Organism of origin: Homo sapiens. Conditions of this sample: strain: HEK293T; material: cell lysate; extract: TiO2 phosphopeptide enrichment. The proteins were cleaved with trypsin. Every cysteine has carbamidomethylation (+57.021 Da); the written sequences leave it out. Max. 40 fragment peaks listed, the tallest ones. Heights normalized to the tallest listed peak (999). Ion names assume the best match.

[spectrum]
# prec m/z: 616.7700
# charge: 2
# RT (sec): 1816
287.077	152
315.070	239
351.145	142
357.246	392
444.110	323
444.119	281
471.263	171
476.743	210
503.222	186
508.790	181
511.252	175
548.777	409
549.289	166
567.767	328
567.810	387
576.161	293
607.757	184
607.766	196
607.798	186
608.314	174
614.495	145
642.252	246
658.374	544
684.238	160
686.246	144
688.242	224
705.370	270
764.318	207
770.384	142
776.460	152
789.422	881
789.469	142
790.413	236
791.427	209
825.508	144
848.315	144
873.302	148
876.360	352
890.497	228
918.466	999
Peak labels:
| m/z | ion |
|---|---|
| 918.466 | y8 |
| 789.422 | y7 |
| 658.374 | y6 |
| 444.119 | b3 |
| 315.070 | b2 |
| 688.242 | b5 |
| 607.766 | precursor-18^2 |
| 287.077 | a2 |
ID: AY[Phospho]EMLSDPVK
Estimated probability: 90%
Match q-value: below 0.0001
Neutral mass: 1231.525 Da